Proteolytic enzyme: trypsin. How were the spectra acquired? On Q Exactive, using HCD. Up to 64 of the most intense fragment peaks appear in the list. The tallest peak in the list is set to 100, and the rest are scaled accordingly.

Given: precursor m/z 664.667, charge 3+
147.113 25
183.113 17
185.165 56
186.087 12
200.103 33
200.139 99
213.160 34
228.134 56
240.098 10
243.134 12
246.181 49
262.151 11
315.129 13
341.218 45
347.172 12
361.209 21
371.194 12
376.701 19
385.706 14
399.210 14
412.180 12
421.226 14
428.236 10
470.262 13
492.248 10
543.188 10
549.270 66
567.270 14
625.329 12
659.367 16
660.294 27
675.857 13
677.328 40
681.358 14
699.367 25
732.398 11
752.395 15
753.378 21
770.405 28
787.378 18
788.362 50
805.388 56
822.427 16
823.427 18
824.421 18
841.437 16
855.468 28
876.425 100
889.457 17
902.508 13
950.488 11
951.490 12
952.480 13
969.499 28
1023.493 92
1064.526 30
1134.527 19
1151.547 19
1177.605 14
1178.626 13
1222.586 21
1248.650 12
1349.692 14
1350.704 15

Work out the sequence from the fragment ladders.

Neutral mass 1990.979 Da (precursor m/z 664.667, 3+).

From a start of water plus a proton (19.018), the y ions read from the C-terminal end:
y1 147.113: +128.095 = K
y2 246.181: +99.068 = V
y3 361.209: +115.028 = D
y4 492.248: +131.039 = M
y5 549.270: +57.022 = G
y6 677.328: +128.058 = Q
y7 805.388: +128.060 = Q
y8 876.425: +71.037 = A
y9 1023.493: +147.068 = F
y10 1151.547: +128.054 = Q
y11 1222.586: +71.039 = A
How far from the last y ion to MH+? 769.40 = unidentified residues

Here is the b series, read from the N-terminus and starting from a proton (1.007):
b2 228.134: +227.127 = a mass that would fit A + R, or L/I + N, or Q + V
b3 341.218: +113.084 = L/I
b4 470.262: +129.044 = E
b6 699.367: +229.105 = a mass that would fit Q + T
b7 770.405: +71.038 = A
b8 841.437: +71.032 = A
b9 969.499: +128.062 = Q

That gives (227.127 Da)LE(229.105 Da)AAQFAQQGMDVK; these steps do not settle the rest. L = Leu or Ile.

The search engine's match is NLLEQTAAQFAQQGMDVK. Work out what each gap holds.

The gap of 227.127 is NL, calculated 227.127.
The gap of 229.105 is QT, calculated 229.106.
Total: 1990.978 Da calculated, 1990.979 Da from the precursor.

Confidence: confident, 99%
Ions assigned: 147.113 -> y1; 246.181 -> y2; 361.209 -> y3; 492.248 -> y4; 549.270 -> y5; 677.328 -> y6; 805.388 -> y7; 876.425 -> y8; 1023.493 -> y9; 1151.547 -> y10; 1222.586 -> y11; 228.134 -> b2; 341.218 -> b3; 470.262 -> b4; 699.367 -> b6; 770.405 -> b7; 841.437 -> b8; 969.499 -> b9; 787.378 -> y7-H2O; 788.362 -> y7-NH3; 1134.527 -> y10-NH3; 567.270 -> y10-H2O^2+; 681.358 -> b6-H2O; 752.395 -> b7-H2O; 753.378 -> b7-NH3; 823.427 -> b8-H2O; 824.421 -> b8-NH3; 951.490 -> b9-H2O; 952.480 -> b9-NH3; 200.139 -> a2; 186.087 -> QG internal; 200.103 -> AQ internal; 243.134 -> LE internal; 347.172 -> AQF internal; 371.194 -> LEQ internal